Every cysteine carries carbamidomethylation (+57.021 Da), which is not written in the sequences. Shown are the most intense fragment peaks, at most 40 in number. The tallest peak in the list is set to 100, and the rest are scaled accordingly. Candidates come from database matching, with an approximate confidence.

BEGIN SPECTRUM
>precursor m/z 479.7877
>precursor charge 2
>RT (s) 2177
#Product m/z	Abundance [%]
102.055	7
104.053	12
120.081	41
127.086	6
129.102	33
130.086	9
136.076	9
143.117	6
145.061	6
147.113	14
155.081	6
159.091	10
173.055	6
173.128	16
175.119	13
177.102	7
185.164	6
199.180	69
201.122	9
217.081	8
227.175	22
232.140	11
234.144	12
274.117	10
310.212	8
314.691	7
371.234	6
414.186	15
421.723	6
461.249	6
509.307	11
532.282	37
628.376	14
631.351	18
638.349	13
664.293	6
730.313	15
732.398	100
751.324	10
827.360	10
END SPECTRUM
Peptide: LITVAQTGR
Match probability: 99%
Monoisotopic mass: 957.5607 Da | Precursor mass error: +0.1 ppm | Share of listed intensity explained: 49% | Cleavages seen: 6 of 8 | Neutral mass: 957.561 Da
Peak annotations: 732.398 -> y7 | 199.180 -> a2 | 532.282 -> y5 | 227.175 -> b2 | 631.351 -> y6 | 173.128 -> internal-TV-CO | 175.119 -> y1 | 232.140 -> y2 | 201.122 -> internal-TV | 310.212 -> b3-H2O | 461.249 -> y4

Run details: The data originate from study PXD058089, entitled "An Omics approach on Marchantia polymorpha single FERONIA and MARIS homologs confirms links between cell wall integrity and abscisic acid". Taxon: Marchantia polymorpha. Sample details: run type: fraction series; material: thallus with rhizoids; pooled conditions: Tak-1, Tak-2, Mpfer-1, Mpmri-1; extract: strong cation exchange fractionation; fraction: SCX fraction 6. The protein sample was treated with trypsin for digestion. MS2 spectra: HCD, acquired on Q Exactive Plus.